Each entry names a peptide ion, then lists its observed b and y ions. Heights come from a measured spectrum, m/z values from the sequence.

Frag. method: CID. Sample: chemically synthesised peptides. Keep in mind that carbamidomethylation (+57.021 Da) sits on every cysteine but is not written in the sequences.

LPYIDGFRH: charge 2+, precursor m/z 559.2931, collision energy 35
moz: 1004.49; i: 3; ann: y8
moz: 962.51; i: 11; ann: b8
moz: 907.44; i: 27; ann: y7
moz: 806.41; i: 1; ann: b7
moz: 744.38; i: 27; ann: y6
moz: 631.29; i: 46; ann: y5
moz: 602.32; i: 15; ann: b5
moz: 516.27; i: 29; ann: y4
moz: 502.75; i: 100; ann: y8^2
moz: 487.29; i: 7; ann: b4
moz: 481.76; i: 5; ann: b8^2
moz: 459.25; i: 18; ann: y3
moz: 454.22; i: 22; ann: y7^2
moz: 374.21; i: 18; ann: b3
moz: 372.69; i: 3; ann: y6^2
moz: 316.15; i: 1; ann: y5^2
moz: 312.18; i: 3; ann: y2
moz: 211.14; i: 7; ann: b2

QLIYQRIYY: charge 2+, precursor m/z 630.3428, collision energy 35
moz: 1078.60; i: 7; ann: b8
moz: 1018.54; i: 47; ann: y7
moz: 915.54; i: 54; ann: b7
moz: 905.45; i: 77; ann: y6
moz: 802.46; i: 6; ann: b6
moz: 742.39; i: 38; ann: y5
moz: 646.36; i: 3; ann: b5
moz: 614.33; i: 35; ann: y4
moz: 566.31; i: 1; ann: y8^2
moz: 539.81; i: 100; ann: b8^2
moz: 518.30; i: 7; ann: b4
moz: 509.77; i: 10; ann: y7^2
moz: 458.23; i: 25; ann: y3
moz: 453.23; i: 16; ann: y6^2
moz: 401.73; i: 3; ann: b6^2
moz: 355.23; i: 28; ann: b3
moz: 345.14; i: 70; ann: y2
moz: 242.15; i: 17; ann: b2
moz: 182.08; i: 6; ann: y1

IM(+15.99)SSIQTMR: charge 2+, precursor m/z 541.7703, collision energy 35
moz: 969.45; i: 5; ann: y8
moz: 908.42; i: 1; ann: b8
moz: 822.41; i: 100; ann: y7
moz: 735.38; i: 13; ann: y6
moz: 676.33; i: 2; ann: b6
moz: 648.35; i: 9; ann: y5
moz: 535.27; i: 12; ann: y4
moz: 485.23; i: 15; ann: y8^2
moz: 435.19; i: 3; ann: b4
moz: 407.21; i: 10; ann: y3
moz: 348.16; i: 5; ann: b3
moz: 306.16; i: 3; ann: y2
moz: 261.13; i: 20; ann: b2
moz: 175.12; i: 2; ann: y1

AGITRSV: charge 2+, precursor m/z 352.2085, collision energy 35
moz: 632.37; i: 15; ann: y6
moz: 586.33; i: 8; ann: b6
moz: 575.35; i: 22; ann: y5
moz: 499.30; i: 7; ann: b5
moz: 462.27; i: 100; ann: y4
moz: 361.22; i: 15; ann: y3
moz: 343.20; i: 60; ann: b4
moz: 316.69; i: 3; ann: y6^2
moz: 293.67; i: 2; ann: b6^2
moz: 288.18; i: 47; ann: y5^2
moz: 242.15; i: 22; ann: b3
moz: 205.12; i: 5; ann: y2
moz: 129.07; i: 11; ann: b2
moz: 118.09; i: 3; ann: y1

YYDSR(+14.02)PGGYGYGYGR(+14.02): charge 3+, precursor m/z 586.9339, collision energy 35
moz: 1130.49; i: 1; ann: b10
moz: 1073.47; i: 1; ann: b9
moz: 910.41; i: 1; ann: b8
moz: 798.37; i: 16; ann: y14^2
moz: 785.83; i: 1; ann: b14^2
moz: 757.32; i: 2; ann: b13^2
moz: 716.83; i: 100; ann: y13^2
moz: 699.31; i: 7; ann: b5
moz: 686.33; i: 9; ann: y6
moz: 675.79; i: 3; ann: b12^2
moz: 659.32; i: 21; ann: y12^2
moz: 647.28; i: 12; ann: b11^2
moz: 629.30; i: 5; ann: y5
moz: 615.80; i: 3; ann: y11^2
moz: 565.75; i: 13; ann: b10^2
moz: 537.24; i: 11; ann: b9^2
moz: 530.75; i: 13; ann: y10^2
moz: 466.24; i: 16; ann: y4
moz: 455.71; i: 1; ann: b8^2
moz: 442.16; i: 5; ann: b3
moz: 425.20; i: 1; ann: y7^2
moz: 409.22; i: 2; ann: y3
moz: 350.16; i: 1; ann: b5^2
moz: 343.67; i: 1; ann: y6^2
moz: 327.13; i: 12; ann: b2
moz: 315.16; i: 2; ann: y5^2

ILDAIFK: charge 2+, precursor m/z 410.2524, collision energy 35
moz: 706.41; i: 20; ann: y6
moz: 673.39; i: 1; ann: b6
moz: 593.33; i: 100; ann: y5
moz: 526.32; i: 1; ann: b5
moz: 478.30; i: 3; ann: y4
moz: 342.20; i: 3; ann: b3
moz: 294.18; i: 2; ann: y2
moz: 227.18; i: 28; ann: b2

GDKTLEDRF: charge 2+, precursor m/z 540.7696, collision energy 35
moz: 915.45; i: 2; ann: b8
moz: 908.48; i: 2; ann: y7
moz: 780.39; i: 100; ann: y6
moz: 759.35; i: 14; ann: b7
moz: 679.34; i: 65; ann: y5
moz: 644.33; i: 17; ann: b6
moz: 566.26; i: 38; ann: y4
moz: 515.28; i: 16; ann: b5
moz: 512.26; i: 10; ann: y8^2
moz: 458.23; i: 38; ann: b8^2
moz: 454.75; i: 82; ann: y7^2
moz: 437.21; i: 33; ann: y3
moz: 402.20; i: 18; ann: b4
moz: 390.70; i: 1; ann: y6^2
moz: 380.18; i: 1; ann: b7^2
moz: 340.17; i: 11; ann: y5^2
moz: 322.19; i: 27; ann: y2
moz: 301.15; i: 11; ann: b3
moz: 283.63; i: 3; ann: y4^2
moz: 166.09; i: 2; ann: y1

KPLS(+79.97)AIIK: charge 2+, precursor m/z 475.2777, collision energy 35
moz: 821.45; i: 89; ann: y7
moz: 803.44; i: 97; ann: b7
moz: 724.40; i: 100; ann: y6
moz: 690.36; i: 45; ann: b6
moz: 611.32; i: 91; ann: y5
moz: 577.27; i: 9; ann: b5
moz: 506.24; i: 6; ann: b4
moz: 444.32; i: 50; ann: y4
moz: 411.23; i: 37; ann: y7^2
moz: 402.22; i: 14; ann: b7^2
moz: 373.28; i: 22; ann: y3
moz: 362.70; i: 41; ann: y6^2
moz: 345.68; i: 11; ann: b6^2
moz: 339.24; i: 19; ann: b3
moz: 306.16; i: 6; ann: y5^2
moz: 289.14; i: 4; ann: b5^2
moz: 260.20; i: 54; ann: y2
moz: 253.62; i: 4; ann: b4^2
moz: 226.15; i: 63; ann: b2
moz: 222.66; i: 2; ann: y4^2
moz: 147.11; i: 43; ann: y1